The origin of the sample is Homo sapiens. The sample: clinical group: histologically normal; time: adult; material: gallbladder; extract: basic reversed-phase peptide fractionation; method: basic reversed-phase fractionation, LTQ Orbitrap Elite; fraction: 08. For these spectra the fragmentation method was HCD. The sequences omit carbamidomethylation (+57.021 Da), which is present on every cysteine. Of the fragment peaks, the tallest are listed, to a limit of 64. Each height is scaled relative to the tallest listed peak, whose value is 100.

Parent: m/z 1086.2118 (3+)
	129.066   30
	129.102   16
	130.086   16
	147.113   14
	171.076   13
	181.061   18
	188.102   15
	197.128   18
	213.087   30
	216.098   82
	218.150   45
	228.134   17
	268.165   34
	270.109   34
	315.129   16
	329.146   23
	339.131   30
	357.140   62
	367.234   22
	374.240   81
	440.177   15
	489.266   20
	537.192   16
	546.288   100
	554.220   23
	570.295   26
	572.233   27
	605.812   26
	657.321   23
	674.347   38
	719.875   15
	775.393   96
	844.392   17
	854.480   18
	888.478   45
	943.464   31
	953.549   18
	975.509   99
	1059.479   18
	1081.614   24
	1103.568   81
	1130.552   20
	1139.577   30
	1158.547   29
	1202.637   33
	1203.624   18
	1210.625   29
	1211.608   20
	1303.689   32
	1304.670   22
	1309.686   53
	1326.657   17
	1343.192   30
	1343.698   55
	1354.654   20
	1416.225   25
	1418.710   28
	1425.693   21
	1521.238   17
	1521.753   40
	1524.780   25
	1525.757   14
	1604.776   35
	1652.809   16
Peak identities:
| m/z | ion |
|---|---|
| 147.11 | y1 +K |
| 218.15 | y2 +A |
| 374.24 | y4 +GV |
| 489.27 | y5 +D |
| 546.29 | y6 +G |
| 674.35 | y7 +Q |
| 775.39 | y8 +T |
| 888.48 | y9 +L |
| 975.51 | y10 +S |
| 1103.57 | y11 +Q |
| 1202.64 | y12 +V |
| 1303.69 | y13 +T |
| 1418.71 | y14 +D |
| 1604.78 | y16 +GE |
| 1343.19 | y26²⁺ |
| 216.10 | b2 +TN |
| 572.23 | b6 |
| 1059.48 | b10 |
| 1158.55 | b11 +V |
| 1524.78 | b15 |
| 129.10 | y1-H2O |
| 130.09 | y1-NH3 |
| 657.32 | y7-NH3 |
| 943.46 | y19-NH3²⁺ |
| 554.22 | b6-H2O |
| 188.10 | a2 |
| 1130.55 | a11 |
| 197.13 | int(VP) |
| 213.09 | int(PD) |
| 228.13 | int(VQ) |
| 268.17 | int(PVA) |
| 270.11 | int(PDG) |
| 315.13 | int(QGE) |
| 329.15 | int(GDGV) |
| 357.14 | int(PDGS) |
| 367.23 | int(VPVA) |
| 1343.70 | y26²⁺ 13C |
Best match: TNPDGSPAYRVPVAVQGEDTVQSLTQGDGVAK 99%
Modified residues: none | Monoisotopic mass: 3255.6008 Da | Share of listed intensity explained: 70% | Bonds covered: 19 of 31 | Protein match: Complement C3 (C3, P01024) | Species: Homo sapiens | Residues whose order the peaks leave open: T1-N2, P3-S6, P7-R10, P12-V15, G17-E18, G29-V30